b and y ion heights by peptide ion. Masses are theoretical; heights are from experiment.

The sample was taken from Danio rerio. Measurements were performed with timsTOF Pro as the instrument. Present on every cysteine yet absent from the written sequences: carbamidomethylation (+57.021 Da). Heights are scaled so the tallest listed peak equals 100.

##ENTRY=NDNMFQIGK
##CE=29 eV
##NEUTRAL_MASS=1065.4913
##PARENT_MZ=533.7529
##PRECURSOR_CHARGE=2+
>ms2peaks
m=204.134 i=26 "y2"
m=230.077 i=17 "b2"
m=317.218 i=100 "y3"
m=344.120 i=29 "b3"
m=445.277 i=62 "y4"
m=475.161 i=30 "b4"
m=592.345 i=90 "y5"
m=622.229 i=22 "b5"
m=723.386 i=61 "y6"
m=750.288 i=7 "b6"
m=837.429 i=56 "y7"
m=952.456 i=7 "y8"

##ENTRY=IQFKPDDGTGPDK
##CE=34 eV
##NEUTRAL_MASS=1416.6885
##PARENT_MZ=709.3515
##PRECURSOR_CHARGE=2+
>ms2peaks
m=242.150 i=24 "b2"
m=359.193 i=21 "y3"
m=389.218 i=61 "b3"
m=416.214 i=29 "y4"
m=517.262 i=12 "y5"
m=517.313 i=38 "b4"
m=574.283 i=21 "y6"
m=689.310 i=16 "y7"
m=804.337 i=5 "y8"
m=844.420 i=10 "b7"
m=901.390 i=100 "y9"
m=1029.485 i=5 "y10"
m=1059.510 i=5 "b10"
m=1176.553 i=11 "y11"
m=1271.590 i=15 "b12"
m=1304.612 i=6 "y12"

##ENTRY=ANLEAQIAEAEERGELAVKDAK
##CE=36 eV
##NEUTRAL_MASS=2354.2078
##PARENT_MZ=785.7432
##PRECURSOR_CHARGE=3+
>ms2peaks
m=186.087 i=13 "b2"
m=299.171 i=41 "b3"
m=333.177 i=43 "y3"
m=428.214 i=45 "b4"
m=461.272 i=7 "y4"
m=499.251 i=4 "b5"
m=560.340 i=4 "y5"
m=608.338 i=24 "y11++"
m=627.310 i=25 "b6"
m=631.377 i=17 "y6"
m=672.859 i=20 "y12++"
m=708.378 i=19 "y13++"
m=713.352 i=4 "b13++"
m=740.394 i=16 "b7"
m=744.461 i=8 "y7"
m=772.899 i=21 "y14++"
m=806.384 i=16 "b15++"
m=808.418 i=100 "y15++"
m=811.431 i=19 "b8"
m=864.960 i=27 "y16++"
m=928.989 i=18 "y17++"
m=930.525 i=7 "y9"
m=940.473 i=3 "b9"
m=947.979 i=17 "b18++"
m=964.508 i=16 "y18++"
m=1011.511 i=4 "b10"
m=1012.026 i=3 "b19++"
m=1029.029 i=19 "y19++"
m=1069.540 i=13 "b20++"
m=1085.571 i=31 "y20++"
m=1086.627 i=4 "y10"
m=1142.593 i=4 "y21++"

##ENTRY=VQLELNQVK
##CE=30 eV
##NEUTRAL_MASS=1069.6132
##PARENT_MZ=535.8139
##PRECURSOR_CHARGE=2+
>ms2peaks
m=228.134 i=9 "b2"
m=246.181 i=10 "y2"
m=341.218 i=12 "b3"
m=374.240 i=38 "y3"
m=470.261 i=11 "b4"
m=488.283 i=27 "y4"
m=583.345 i=4 "b5"
m=601.367 i=53 "y5"
m=697.388 i=16 "b6"
m=730.409 i=47 "y6"
m=843.493 i=100 "y7"
m=971.552 i=8 "y8"

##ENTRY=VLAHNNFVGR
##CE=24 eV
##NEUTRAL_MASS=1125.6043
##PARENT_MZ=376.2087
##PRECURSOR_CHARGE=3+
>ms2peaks
m=331.209 i=17 "y3"
m=421.256 i=50 "b4"
m=422.215 i=79 "y7++"
m=457.733 i=17 "y8++"
m=478.277 i=50 "y4"
m=535.299 i=73 "b5"
m=592.320 i=85 "y5"
m=649.342 i=17 "b6"
m=706.363 i=100 "y6"
m=843.422 i=19 "y7"
m=914.459 i=17 "y8"

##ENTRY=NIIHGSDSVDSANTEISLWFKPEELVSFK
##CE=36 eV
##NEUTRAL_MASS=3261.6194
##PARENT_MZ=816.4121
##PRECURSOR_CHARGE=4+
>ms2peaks
m=228.134 i=32 "b2"
m=294.181 i=45 "y2"
m=341.218 i=73 "b3"
m=369.182 i=47 "b7++"
m=381.213 i=11 "y3"
m=412.698 i=60 "b8++"
m=462.233 i=45 "b9++"
m=478.277 i=48 "b4"
m=480.282 i=25 "y4"
m=519.746 i=89 "b10++"
m=535.299 i=40 "b5"
m=538.803 i=42 "y9++"
m=563.262 i=34 "b11++"
m=612.337 i=44 "y10++"
m=622.331 i=10 "b6"
m=655.802 i=25 "b13++"
m=706.326 i=12 "b14++"
m=722.408 i=31 "y6"
m=737.358 i=43 "b7"
m=761.919 i=23 "y12++"
m=805.435 i=25 "y13++"
m=824.390 i=48 "b8"
m=861.977 i=41 "y14++"
m=870.905 i=55 "b17++"
m=923.458 i=52 "b9"
m=926.498 i=27 "y15++"
m=948.504 i=100 "y8"
m=977.022 i=83 "y16++"
m=1034.043 i=34 "y17++"
m=1038.485 i=28 "b10"
m=1069.562 i=50 "y18++"
m=1076.599 i=45 "y9"
m=1113.078 i=67 "y19++"
m=1125.517 i=15 "b11"
m=1170.592 i=30 "y20++"
m=1196.554 i=24 "b12"

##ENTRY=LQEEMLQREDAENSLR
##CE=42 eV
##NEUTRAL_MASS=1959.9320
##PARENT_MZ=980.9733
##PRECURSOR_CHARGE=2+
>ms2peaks
m=288.203 i=38 "y2"
m=371.193 i=76 "b3"
m=489.278 i=70 "y4"
m=500.235 i=56 "b4"
m=618.321 i=100 "y5"
m=631.276 i=63 "b5"
m=689.358 i=54 "y6"
m=744.360 i=34 "b6"
m=804.385 i=39 "y7"
m=933.427 i=73 "y8"
m=1272.589 i=11 "b10"

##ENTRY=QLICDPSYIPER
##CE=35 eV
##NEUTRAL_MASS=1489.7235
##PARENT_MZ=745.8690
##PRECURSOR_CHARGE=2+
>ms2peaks
m=242.150 i=13 "b2"
m=304.162 i=10 "y2"
m=355.234 i=26 "b3"
m=401.214 i=100 "y3"
m=514.298 i=17 "y4"
m=515.265 i=9 "b4"
m=630.292 i=21 "b5"
m=677.362 i=9 "y5"
m=764.394 i=4 "y6"
m=814.376 i=25 "b7"
m=861.446 i=71 "y7"
m=976.473 i=21 "y8"
m=977.440 i=4 "b8"
m=1136.504 i=9 "y9"
m=1249.588 i=24 "y10"

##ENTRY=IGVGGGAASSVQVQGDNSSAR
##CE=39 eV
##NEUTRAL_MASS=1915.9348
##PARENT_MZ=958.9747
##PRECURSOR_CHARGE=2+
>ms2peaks
m=246.156 i=33 "y2"
m=270.181 i=59 "b3"
m=333.188 i=34 "y3"
m=420.220 i=32 "y4"
m=441.246 i=42 "b6"
m=512.283 i=100 "b7"
m=534.263 i=66 "y5"
m=583.320 i=53 "b8"
m=649.290 i=76 "y6"
m=670.352 i=39 "b9"
m=706.311 i=38 "y7"
m=757.384 i=49 "b10"
m=834.370 i=49 "y8"
m=856.452 i=59 "b11"
m=933.438 i=29 "y9"
m=984.511 i=50 "b12"
m=1061.497 i=26 "y10"
m=1083.579 i=26 "b13"
m=1160.565 i=58 "y11"
m=1211.638 i=25 "b14"
m=1247.597 i=13 "y12"

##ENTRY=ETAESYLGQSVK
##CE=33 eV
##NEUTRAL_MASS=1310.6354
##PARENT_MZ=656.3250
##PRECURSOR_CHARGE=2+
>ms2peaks
m=231.098 i=64 "b2"
m=302.135 i=51 "b3"
m=333.213 i=34 "y3"
m=431.177 i=57 "b4"
m=461.272 i=33 "y4"
m=518.209 i=90 "b5"
m=518.293 i=39 "y5"
m=631.377 i=57 "y6"
m=681.273 i=31 "b6"
m=794.441 i=13 "y7"
m=881.473 i=56 "y8"
m=1010.515 i=13 "y9"
m=1081.552 i=100 "y10"